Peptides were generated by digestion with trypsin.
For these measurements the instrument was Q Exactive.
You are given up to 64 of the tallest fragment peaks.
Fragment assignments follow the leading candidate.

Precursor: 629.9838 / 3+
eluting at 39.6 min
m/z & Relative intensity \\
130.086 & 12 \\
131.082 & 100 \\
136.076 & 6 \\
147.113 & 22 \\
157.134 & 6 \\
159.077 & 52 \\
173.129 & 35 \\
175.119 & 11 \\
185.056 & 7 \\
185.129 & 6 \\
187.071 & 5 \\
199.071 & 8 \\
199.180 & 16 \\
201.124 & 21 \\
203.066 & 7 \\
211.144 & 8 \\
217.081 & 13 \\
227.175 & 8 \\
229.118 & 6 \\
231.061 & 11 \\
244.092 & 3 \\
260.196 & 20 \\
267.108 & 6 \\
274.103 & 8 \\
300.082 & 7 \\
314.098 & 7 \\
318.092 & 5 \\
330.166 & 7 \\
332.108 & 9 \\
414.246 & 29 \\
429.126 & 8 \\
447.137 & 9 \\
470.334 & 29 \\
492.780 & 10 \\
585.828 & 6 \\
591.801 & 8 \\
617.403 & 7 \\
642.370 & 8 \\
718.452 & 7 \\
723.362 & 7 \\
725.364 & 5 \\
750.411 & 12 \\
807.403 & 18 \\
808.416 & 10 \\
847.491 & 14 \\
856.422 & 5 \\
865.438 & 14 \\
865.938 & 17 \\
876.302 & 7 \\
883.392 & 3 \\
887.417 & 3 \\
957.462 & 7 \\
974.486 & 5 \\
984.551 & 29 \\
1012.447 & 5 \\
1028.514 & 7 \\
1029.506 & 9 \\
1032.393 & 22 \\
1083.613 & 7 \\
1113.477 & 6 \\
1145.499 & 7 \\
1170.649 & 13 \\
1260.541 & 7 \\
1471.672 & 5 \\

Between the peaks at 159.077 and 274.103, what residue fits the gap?
They sit 115.026 apart, and that matches aspartate (D) (residue mass 115.027).

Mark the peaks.
y1-17 = 130.09, a2 = 131.08, y1 = 147.11, b2 = 159.08, LS-28 internal = 173.13, DS-18 internal = 185.06, AD internal = 187.07, SE-18 internal = 199.07, LL-28 internal = 199.18, LS internal = 201.12, DS internal = 203.07, PL internal = 211.14, SE internal = 217.08, LL internal = 227.18, DD internal = 231.06, y2 = 260.20, HE internal = 267.11, b3 = 274.10, DDS-18 internal = 300.08, DSE-18 internal = 314.10, DDS internal = 318.09, SEL internal = 330.17, DSE internal = 332.11, DDSE internal = 447.14, y4 = 470.33, y8(2+) = 492.78, y10(2+) = 585.83, y5 = 617.40, y11(2+) = 642.37, y6 = 718.45, y13(2+) = 750.41, y7 = 847.49, y15-18(2+) = 856.42, y15(2+) = 865.44, y15(2+) iso1 = 865.94, y8 = 984.55, y9 = 1083.61, y10 = 1170.65

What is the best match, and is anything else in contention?
SADDSELSVHETFPLLK (confidence 0.99)

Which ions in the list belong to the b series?
b2 and b3.

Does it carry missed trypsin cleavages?
None.